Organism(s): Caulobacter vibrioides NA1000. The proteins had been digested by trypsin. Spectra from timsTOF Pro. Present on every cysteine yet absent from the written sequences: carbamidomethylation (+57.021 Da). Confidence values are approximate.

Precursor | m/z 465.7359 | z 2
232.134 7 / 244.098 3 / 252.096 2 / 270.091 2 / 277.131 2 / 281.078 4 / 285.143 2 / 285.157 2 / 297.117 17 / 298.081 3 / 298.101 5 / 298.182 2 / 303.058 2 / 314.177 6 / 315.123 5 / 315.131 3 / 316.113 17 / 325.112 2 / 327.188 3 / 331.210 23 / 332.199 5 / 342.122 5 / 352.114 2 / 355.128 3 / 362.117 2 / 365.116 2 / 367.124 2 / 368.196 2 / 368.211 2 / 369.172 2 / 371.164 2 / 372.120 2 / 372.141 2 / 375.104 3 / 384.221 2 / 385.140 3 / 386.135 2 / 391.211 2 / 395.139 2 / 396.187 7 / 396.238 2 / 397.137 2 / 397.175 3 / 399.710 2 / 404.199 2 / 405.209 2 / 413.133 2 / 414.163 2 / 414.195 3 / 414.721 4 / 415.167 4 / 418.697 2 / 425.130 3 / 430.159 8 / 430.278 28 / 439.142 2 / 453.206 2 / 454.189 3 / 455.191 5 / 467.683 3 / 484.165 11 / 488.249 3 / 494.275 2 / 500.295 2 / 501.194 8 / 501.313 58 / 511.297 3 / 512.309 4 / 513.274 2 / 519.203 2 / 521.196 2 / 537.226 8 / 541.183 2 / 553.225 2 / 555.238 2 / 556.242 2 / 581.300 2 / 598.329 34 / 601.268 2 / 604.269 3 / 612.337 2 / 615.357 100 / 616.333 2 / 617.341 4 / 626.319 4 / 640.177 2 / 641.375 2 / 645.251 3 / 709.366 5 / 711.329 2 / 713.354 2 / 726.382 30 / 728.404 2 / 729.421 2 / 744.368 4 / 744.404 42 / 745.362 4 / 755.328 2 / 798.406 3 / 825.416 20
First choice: DAENAVVGR (99%)
Modified residues: none; Error: +0.6 ppm; Bond coverage: 5 of 8; Source protein: Large ribosomal subunit protein uL13 (rplM, A0A0H3C7X8); Taxon: Caulobacter vibrioides; Cleavage: one end was not made by the enzyme; Order taken from the database: D1-A2, V7-R9
Peaks accounted for: 285.157 (internal-NAV) | 297.117 (internal-AEN-H2O) | 298.101 (b3-H2O) | 314.177 (y3-NH3) | 315.131 (internal-AEN) | 316.113 (b3) | 331.210 (y3) | 399.710 (y8-NH3(2+)) | 413.133 (b4-NH3) | 414.195 (internal-ENAV) | 430.159 (b4) | 430.278 (y4) | 484.165 (b5-NH3) | 501.194 (b5) | 501.313 (y5) | 598.329 (y6-NH3) | 615.357 (y6) | 726.382 (y7-H2O) | 744.404 (y7) | 798.406 (y8-NH3)